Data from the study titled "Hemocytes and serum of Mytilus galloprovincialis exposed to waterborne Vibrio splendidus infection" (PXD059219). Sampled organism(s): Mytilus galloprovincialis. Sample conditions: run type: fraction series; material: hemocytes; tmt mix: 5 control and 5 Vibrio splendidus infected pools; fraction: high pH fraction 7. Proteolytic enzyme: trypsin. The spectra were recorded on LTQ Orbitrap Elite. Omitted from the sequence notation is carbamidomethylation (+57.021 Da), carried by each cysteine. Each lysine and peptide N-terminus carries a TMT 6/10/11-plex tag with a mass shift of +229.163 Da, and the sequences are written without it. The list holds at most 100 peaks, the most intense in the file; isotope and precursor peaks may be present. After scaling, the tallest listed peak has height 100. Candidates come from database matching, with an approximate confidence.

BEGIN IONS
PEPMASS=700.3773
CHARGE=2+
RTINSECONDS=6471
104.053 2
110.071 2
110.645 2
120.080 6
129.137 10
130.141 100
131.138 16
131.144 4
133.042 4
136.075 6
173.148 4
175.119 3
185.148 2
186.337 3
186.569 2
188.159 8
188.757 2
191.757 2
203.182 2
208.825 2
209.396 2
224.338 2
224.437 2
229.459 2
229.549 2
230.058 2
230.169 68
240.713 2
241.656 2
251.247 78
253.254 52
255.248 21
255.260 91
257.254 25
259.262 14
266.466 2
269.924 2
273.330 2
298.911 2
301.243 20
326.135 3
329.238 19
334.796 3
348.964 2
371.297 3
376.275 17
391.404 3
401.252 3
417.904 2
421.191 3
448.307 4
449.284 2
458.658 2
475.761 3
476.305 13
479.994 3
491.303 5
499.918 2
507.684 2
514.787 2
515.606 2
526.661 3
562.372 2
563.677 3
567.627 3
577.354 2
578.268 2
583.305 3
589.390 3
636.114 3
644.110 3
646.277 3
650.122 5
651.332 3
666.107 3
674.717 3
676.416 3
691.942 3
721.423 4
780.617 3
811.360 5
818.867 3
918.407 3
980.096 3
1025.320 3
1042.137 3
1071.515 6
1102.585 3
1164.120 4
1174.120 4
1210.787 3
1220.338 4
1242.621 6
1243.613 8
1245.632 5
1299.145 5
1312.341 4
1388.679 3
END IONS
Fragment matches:
imm F 120.080
tag reporter 129.137
tag reporter 130.141
tag reporter 131.138
tag reporter 131.144
imm C(cam) 133.042
intact tag 230.169
a1+ 301.243
b1+ 329.238
y1+ 376.275
a2+ 448.307
b2+ 476.305
y2+ 491.303
b3+ 589.390
y3+ 651.332
y4+ 811.360
y6+ 1071.515
Sequence: VFLCCDK
Reliability: 0.98
Competing matches: none in contention
PTMs: only the fixed ones; Elemental formula: C56[13C]8H104N12[15N]2O16S2; Calculated monoisotopic mass: 1398.7405 Da; Error: -0.3 ppm; Matched intensity: 38%; Protein match: non-specific serine/threonine protein kinase (MGAL_10B009719, A0A8B6DTD9); Protein's organism: Mytilus galloprovincialis; Precursor neutral mass: 1398.740 Da; Residues whose order the peaks leave open: none